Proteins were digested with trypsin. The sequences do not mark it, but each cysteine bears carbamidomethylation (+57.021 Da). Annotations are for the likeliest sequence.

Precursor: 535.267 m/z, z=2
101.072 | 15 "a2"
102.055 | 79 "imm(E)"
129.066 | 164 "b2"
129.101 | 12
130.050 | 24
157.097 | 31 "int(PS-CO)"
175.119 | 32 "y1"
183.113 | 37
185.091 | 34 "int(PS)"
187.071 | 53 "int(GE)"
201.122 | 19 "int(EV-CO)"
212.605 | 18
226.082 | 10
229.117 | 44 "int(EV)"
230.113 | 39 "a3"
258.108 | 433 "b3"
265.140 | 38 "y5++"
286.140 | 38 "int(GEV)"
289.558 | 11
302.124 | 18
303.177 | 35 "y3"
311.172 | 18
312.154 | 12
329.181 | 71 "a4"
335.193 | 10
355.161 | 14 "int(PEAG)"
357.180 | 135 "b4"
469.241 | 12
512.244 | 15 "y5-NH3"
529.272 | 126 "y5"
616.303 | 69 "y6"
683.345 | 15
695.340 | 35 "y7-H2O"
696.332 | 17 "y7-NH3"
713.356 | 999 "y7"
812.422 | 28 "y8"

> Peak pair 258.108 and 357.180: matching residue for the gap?
Here the gap is 99.072, a match for valine (V) with its residue mass of 99.068.

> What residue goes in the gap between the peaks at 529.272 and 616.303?
The match is serine (S): gap 87.031, residue mass 87.032.

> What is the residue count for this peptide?
It has 11 residues.

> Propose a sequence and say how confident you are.
AGEVPSPEAGR, confident, 99%

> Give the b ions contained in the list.
b2, b3 and b4.

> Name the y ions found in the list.
y1, y3, y5, y6, y7 and y8.

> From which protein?
Mitochondrial fission process protein 1 (Mtfp1, Q9CRB8), residues 63 to 73.